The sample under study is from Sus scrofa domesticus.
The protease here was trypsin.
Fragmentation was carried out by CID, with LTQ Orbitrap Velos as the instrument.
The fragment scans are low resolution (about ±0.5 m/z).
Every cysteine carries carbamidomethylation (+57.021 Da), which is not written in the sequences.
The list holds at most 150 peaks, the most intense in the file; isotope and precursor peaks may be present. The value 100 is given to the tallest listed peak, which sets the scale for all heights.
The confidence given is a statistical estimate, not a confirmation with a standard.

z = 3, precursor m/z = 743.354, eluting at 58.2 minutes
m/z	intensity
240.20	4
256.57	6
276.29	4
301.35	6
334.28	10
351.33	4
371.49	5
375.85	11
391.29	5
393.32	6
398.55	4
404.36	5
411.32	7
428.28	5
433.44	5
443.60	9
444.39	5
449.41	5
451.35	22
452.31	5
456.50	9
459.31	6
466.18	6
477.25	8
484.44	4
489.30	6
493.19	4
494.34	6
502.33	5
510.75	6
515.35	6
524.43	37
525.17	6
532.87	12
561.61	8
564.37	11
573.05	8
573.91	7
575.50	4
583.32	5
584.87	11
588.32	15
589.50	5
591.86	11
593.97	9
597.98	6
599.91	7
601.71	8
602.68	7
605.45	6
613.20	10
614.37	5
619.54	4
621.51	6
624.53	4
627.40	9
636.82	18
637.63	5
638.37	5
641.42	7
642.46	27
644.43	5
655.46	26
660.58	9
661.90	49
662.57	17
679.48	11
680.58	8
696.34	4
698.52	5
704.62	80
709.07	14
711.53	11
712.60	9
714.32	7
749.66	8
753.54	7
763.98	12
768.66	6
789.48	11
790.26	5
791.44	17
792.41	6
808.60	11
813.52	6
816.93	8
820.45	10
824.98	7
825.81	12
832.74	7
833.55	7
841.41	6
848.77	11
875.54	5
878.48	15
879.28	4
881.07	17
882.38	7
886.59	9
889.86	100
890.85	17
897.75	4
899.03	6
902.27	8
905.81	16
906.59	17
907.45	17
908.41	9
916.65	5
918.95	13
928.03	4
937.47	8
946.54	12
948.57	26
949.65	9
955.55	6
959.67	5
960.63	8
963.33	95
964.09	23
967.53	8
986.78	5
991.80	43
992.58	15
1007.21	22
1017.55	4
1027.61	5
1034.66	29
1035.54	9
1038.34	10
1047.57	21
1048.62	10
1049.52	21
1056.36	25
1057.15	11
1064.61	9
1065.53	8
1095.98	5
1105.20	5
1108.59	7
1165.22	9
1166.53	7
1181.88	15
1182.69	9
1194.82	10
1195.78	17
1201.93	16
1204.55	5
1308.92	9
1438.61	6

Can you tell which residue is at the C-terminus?
V, valine.

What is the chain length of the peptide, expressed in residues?
The peptide is 19 residues long.

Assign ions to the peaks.
451.35 = y4+, 452.31 = y4+ isotope, 524.43 = b9++, 597.98 = b10++, 661.90 = b11++, 704.62 = b18+++ or y12++, 791.44 = y7+, 792.41 = y7+ isotope, 820.45 = b7+, 824.98 = b14++, 878.48 = y15++, 889.86 = b15++, 906.59 = y8+, 948.57 = b8+, 949.65 = b8+ isotope, 963.33 = b16++, 991.80 = b17++, 1007.21 = y17++, 1034.66 = y9+, 1035.54 = y9+ isotope, 1056.36 = b18++, 1194.82 = b10+

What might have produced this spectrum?
SQKEFEAQVFKDPNEFGEV
Conf.: 0.99
Close rivals: nothing close

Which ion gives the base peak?
m/z 889.86: b15++, the first 15 residues (SQKEFEAQVFKDPNE), charge 2+.

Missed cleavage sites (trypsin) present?
2 missed, following K3 and K11.

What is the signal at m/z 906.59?
What appears at m/z 906.59 is y8+, namely the last 8 residues (DPNEFGEV), charge 1+.

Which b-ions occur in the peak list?
b7, b8, b9, b10, b11, b14, b15, b16, b17 and b18.